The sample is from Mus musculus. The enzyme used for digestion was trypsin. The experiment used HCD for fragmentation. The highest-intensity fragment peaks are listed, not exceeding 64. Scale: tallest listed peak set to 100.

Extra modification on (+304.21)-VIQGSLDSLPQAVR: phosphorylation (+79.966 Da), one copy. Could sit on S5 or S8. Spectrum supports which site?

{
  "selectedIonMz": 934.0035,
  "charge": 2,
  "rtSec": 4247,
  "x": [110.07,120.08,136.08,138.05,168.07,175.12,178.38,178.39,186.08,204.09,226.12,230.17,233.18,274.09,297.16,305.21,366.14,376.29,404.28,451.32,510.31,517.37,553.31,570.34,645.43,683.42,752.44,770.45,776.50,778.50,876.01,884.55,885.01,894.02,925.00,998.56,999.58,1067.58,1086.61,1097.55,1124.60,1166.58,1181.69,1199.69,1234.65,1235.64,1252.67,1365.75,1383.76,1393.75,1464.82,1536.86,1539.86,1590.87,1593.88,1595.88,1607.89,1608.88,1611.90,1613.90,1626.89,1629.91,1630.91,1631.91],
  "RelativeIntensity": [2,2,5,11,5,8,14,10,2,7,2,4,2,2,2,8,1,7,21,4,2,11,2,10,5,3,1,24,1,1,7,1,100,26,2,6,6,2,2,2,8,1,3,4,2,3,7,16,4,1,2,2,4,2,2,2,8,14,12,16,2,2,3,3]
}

Answer: S5 ((+304.21)-VIQGS(+79.97)LDSLPQAVR). The modification must be on S5, not on S8, to fit y7 at 770.45, y9 at 998.56 and b7 at 1097.55.

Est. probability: 99%
Fragment ions: 175.12 y1, 570.34 y5, 683.42 y6, 770.45 y7, 998.56 y9, 404.28 b1, 517.37 b2, 645.43 b3, 1097.55 b7, 553.31 y5-NH3, 752.44 y7-H2O, 1067.58 y10-H3PO4, 1124.60 y11-H3PO4, 1252.67 y12-H3PO4, 1365.75 y13-H3PO4, 884.55 b6-H3PO4, 999.58 b7-H3PO4, 1086.61 b8-H3PO4, 1166.58 b8-H2O, 1199.69 b9-H3PO4, 376.29 a1, 885.01 precursor-H3PO4++, 925.00 precursor-H2O++, 226.12 int(PQ), 297.16 int(PQA), 305.21 whole tag